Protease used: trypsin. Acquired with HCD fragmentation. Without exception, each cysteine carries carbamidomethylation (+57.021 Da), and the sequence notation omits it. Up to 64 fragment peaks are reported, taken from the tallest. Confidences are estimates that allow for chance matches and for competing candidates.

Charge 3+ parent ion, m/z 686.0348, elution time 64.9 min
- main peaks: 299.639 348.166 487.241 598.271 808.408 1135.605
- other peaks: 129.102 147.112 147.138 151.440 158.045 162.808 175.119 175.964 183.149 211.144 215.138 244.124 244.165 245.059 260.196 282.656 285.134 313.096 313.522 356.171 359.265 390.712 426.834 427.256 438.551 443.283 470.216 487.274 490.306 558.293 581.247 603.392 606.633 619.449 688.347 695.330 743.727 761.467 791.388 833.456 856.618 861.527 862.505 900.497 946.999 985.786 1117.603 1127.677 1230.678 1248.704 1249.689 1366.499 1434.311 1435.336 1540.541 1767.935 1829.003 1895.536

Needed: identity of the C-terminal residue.
The residue is lysine (K).

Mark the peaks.
147.11: y1 +K
260.20: y2 +L
359.27: y3 +V
490.31: y4 +M
603.39: y5 +L
862.51: y8 +TGT
1135.61: y11 +GSE
285.13: b2 +HF
356.17: b3 +A
470.22: b4 +N
598.27: b5 +Q
299.64: b5(2+)
695.33: b6 +P
348.17: b6(2+)
808.41: b7 +L
129.10: y1-H2O
487.27: y9-H2O(2+)
1230.68: y12-H2O
581.25: b5-NH3
791.39: b7-NH3
183.15: internal-PL-CO
211.14: internal-PL
215.14: internal-TL

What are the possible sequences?
HFANQPLIGSETGTLMVLK
ID confidence: secure

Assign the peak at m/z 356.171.
m/z 356.171 is assigned as b3, that is, the first 3 residues (HFA), charge 1+.

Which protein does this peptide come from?
Dual adapter for phosphotyrosine and 3-phosphotyrosine and 3-phosphoinositide (DAPP1, Q9UN19), residues 108 to 126.